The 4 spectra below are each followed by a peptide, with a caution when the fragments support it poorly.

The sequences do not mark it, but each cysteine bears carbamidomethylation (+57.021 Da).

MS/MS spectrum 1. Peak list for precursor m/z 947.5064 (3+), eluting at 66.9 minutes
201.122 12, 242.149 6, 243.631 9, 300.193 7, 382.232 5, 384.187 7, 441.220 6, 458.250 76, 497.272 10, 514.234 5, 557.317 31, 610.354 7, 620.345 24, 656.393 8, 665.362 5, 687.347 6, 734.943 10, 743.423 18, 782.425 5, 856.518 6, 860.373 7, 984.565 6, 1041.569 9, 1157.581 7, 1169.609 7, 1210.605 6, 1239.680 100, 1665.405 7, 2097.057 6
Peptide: TVVNTITGSTNVGDQLPTGQLSVVPWR with an M+1 precursor - highly likely, 90%
Cleavages seen: 10 of 26
Order not shown by the fragments: T1-V2, N4-L16, P17-T18, P25-R27
Peak assignments:
- b2, 201.122
- internal QL, 242.149
- b3, 300.193
- internal PTGQ, 384.187
- y3-NH3, 441.220
- y3, 458.250
- b5-H2O, 497.272
- y4, 557.317
- b6-H2O, 610.354
- y11++, 620.345
- y5, 656.393
- y6, 743.423
- y7, 856.518
- y8, 984.565
- y9, 1041.569
- b12-H2O, 1169.609
- y11, 1239.680
- b21, 2097.057

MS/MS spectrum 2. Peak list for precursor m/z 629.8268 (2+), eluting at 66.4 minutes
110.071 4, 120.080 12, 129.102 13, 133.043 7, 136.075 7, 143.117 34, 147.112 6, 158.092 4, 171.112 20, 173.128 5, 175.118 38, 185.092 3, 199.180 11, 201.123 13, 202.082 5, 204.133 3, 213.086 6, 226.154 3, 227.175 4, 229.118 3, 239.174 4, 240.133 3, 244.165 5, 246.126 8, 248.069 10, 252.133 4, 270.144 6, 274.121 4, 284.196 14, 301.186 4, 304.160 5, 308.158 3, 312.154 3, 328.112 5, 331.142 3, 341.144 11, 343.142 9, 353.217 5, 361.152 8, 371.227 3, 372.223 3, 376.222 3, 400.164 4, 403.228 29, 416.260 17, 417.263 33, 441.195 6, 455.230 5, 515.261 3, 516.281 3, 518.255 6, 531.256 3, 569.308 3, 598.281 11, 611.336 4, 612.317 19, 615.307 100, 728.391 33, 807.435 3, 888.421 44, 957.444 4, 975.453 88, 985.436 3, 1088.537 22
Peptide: GLLSCLPDVER - almost certain, 99%
Cleavages seen: 9 of 10
Order not shown by the fragments: G1-L2
Peak assignments:
- immonium C(cam), 133.043
- a2, 143.117
- y1-NH3, 158.092
- b2, 171.112
- internal LS-CO, 173.128
- y1, 175.118
- internal PD-CO, 185.092
- internal LL-CO, 199.180
- internal LS, 201.123
- internal PD, 213.086
- internal LL, 227.175
- internal VE, 229.118
- internal CL-CO, 246.126
- internal SC, 248.069
- internal CL, 274.121
- b3, 284.196
- y2, 304.160
- y5++, 308.158
- internal PDV, 312.154
- internal LSC-H2O, 343.142
- b4-H2O, 353.217
- internal LSC, 361.152
- b4, 371.227
- y3, 403.228
- internal PDVE, 441.195
- y4, 518.255
- b5, 531.256
- y5-NH3, 598.281
- y5, 615.307
- y6, 728.391
- y7, 888.421
- y8-H2O, 957.444
- y8, 975.453
- y9, 1088.537

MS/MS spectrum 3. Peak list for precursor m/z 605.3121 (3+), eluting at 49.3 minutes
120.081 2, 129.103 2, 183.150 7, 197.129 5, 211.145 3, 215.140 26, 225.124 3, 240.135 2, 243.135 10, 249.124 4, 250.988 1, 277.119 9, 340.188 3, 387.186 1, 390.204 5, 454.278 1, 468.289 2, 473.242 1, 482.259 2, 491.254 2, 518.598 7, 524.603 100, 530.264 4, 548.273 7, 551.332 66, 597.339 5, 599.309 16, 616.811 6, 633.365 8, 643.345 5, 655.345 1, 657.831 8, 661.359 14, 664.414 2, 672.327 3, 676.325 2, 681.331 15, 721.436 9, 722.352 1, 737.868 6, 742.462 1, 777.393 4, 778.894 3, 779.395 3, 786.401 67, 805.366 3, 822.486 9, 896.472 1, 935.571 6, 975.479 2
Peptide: EKEIPIEGLEFMGHGK - about even, 50%; alternatively EIPIEGLEFMGHGKEK - about even, 40%
More than one peptide fits the precursor and some of the fragments.
Peak assignments for the first candidate:
- immonium F, 120.081
- y1-H2O, 129.103
- b2-H2O, 240.135
- b3, 387.186
- b4-H2O, 482.259
- p-H2O+++, 599.309
- b11++, 643.345
- y12++, 657.831
- y6, 676.325
- y14++, 778.894
- y14++ isotope, 779.395
- y7, 805.366
- b8, 896.472
- y9, 975.479

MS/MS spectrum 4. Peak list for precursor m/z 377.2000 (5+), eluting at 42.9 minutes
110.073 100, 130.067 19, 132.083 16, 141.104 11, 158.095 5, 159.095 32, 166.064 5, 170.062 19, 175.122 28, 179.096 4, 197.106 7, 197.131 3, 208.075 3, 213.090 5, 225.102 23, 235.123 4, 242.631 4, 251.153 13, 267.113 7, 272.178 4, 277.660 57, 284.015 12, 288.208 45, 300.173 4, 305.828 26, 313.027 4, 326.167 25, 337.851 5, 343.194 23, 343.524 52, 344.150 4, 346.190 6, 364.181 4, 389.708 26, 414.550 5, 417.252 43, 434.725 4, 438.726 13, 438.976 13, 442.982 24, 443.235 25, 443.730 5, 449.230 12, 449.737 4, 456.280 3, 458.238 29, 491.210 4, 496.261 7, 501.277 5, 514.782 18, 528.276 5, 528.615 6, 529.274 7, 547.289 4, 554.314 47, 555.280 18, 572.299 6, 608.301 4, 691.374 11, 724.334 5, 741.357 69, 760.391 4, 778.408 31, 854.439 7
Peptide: LWRWPDLHSHHELR - almost certain, 99%
Cleavages seen: 11 of 13
Order not shown by the fragments: L1-W2, W4-P5
Peak assignments:
- immonium H, 110.073
- y1-NH3, 158.095
- immonium W, 159.095
- y1, 175.122
- internal HS-CO, 197.106
- internal PD, 213.090
- internal HS, 225.102
- internal LH, 251.153
- internal HE, 267.113
- a2, 272.178
- y4++, 277.660
- y2, 288.208
- b2, 300.173
- y7+++, 305.828
- internal WR, 343.194
- y8+++, 343.524
- y5++, 346.190
- y6++, 389.708
- y3, 417.252
- y7-H2O++, 449.230
- b3, 456.280
- y7++, 458.238
- internal SHHE, 491.210
- y8++, 514.782
- y12+++, 528.276
- internal WRW, 529.274
- y4, 554.314
- internal RWPD, 555.280
- y9++, 572.299
- y5, 691.374
- y6-H2O, 760.391
- y6, 778.408
- b6, 854.439

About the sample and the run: Species: Homo sapiens. Protease: trypsin. Dissociation method: HCD.